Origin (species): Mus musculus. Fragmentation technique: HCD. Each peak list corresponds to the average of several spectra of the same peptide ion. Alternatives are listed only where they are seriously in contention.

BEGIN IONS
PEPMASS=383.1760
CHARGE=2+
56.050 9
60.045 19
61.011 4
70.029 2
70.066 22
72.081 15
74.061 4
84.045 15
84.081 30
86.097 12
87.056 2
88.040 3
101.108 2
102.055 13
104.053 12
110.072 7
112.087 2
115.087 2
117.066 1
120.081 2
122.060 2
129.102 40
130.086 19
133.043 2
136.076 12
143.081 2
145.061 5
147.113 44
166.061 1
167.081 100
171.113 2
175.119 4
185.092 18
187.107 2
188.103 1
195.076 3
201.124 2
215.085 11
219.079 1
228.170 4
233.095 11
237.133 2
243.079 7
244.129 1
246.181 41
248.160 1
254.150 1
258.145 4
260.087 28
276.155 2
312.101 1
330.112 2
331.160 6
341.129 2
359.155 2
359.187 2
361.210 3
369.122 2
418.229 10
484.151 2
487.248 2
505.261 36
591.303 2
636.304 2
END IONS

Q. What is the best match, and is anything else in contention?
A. EMSGDVK
Match confidence: secure, 99%

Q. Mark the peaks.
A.
147.113: y1
246.181: y2
361.210: y3
418.229: y4
505.261: y5
636.304: y6
129.102: y1-18
130.086: y1-17
228.170: y2-18
487.248: y5-18
244.129: y5-18^2
243.079: b2-18
330.112: b3-18
102.055: a1
233.095: a2
260.087: internal SGD
359.155: internal SGDV
60.045: S immonium
72.081: V immonium
84.045: E-18 immonium
84.081: K-17 immonium
88.040: D immonium
101.108: K immonium
104.053: M immonium

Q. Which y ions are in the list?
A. y1, y2, y3, y4, y5 and y6.

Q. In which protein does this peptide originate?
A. Annexin A6 (Anxa6, P14824), residues 581 to 587.

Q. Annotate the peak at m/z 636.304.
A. m/z: 636.304 | Ion: y6 | Description: the last 6 residues (MSGDVK), charge 1+